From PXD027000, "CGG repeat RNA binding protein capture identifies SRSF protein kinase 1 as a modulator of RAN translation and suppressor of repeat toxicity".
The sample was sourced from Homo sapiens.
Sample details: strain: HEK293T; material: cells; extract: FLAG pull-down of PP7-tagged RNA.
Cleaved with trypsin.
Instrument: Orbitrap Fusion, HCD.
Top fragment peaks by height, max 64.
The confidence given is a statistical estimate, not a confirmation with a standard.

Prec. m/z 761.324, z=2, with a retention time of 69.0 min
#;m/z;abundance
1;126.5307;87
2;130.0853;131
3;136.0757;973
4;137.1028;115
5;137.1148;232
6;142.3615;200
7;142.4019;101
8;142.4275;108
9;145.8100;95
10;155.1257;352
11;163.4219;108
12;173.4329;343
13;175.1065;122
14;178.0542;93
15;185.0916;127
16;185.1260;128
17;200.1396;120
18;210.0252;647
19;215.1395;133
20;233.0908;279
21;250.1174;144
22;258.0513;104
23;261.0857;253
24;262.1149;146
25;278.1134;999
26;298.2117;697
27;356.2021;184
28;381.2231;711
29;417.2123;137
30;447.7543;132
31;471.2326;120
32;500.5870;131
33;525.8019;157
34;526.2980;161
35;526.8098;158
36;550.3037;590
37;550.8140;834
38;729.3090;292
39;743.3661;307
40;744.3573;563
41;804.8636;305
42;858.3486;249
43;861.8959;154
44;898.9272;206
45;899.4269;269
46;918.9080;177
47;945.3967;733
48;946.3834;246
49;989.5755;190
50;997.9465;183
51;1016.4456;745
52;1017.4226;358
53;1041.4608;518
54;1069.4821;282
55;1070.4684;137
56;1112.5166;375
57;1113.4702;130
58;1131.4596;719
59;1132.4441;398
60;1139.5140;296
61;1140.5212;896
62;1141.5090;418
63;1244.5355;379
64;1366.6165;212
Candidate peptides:
1. YNLDASEEEDSNK[+8.0142] (prob. 99%)
Modifications: a heavy SILAC label on K13 | Chemical formula: C55[13C]6H92N14[15N]2O29 | Share of listed intensity explained: 32% | Bonds covered: 9 of 12 | Observed mass: 1520.633 Da | Stretches of unproven order: Y1-N2, S11-N12
Fragment ions:
278.1134 → b2+
136.0757 → immonium Y
1016.4456 → y9+
945.3967 → y8+
1131.4596 → y10+
1244.5355 → y11+
155.1257 → y1+
729.3090 → y6+
261.0857 → b2-NH3+
858.3486 → y7+
137.1148 → y1-H2O+
356.2021 → y3+
250.1174 → a2+
471.2326 → y4+